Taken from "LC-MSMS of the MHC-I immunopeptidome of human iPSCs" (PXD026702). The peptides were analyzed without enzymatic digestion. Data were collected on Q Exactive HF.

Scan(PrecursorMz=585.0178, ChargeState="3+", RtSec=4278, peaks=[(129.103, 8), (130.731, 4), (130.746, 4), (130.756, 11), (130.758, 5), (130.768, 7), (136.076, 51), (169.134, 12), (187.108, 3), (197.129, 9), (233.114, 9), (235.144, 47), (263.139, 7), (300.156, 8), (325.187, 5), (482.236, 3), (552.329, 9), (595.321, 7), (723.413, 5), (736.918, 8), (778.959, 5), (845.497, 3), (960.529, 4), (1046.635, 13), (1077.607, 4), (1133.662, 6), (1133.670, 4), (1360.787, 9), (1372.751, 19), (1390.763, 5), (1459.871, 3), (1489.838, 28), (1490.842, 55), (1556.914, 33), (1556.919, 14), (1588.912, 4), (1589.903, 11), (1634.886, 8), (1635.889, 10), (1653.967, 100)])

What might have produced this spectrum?
VPPVQVSPLIKLGRYS
Conf.: confident, 99%

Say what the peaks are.
136.076 Imm-Y | 169.134 a2 | 187.108 internal-VS | 197.129 b2 | 325.187 internal-PVQ | 482.236 y4 | 595.321 y5 | 723.413 y6 | 778.959 y14(2+) | 1046.635 y9 | 1133.670 y10 | 1360.787 y12 | 1459.871 y13 | 1556.914 y14 | 1653.967 y15

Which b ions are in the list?
b2.

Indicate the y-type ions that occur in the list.
y4, y5, y6, y9, y10, y12, y13, y14 and y15.

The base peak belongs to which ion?
At m/z 1653.967: y15, corresponding to the last 15 residues (PPVQVSPLIKLGRYS), charge 1+.

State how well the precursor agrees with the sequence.
Theory gives m/z 585.0172; the error is then +1.0 ppm.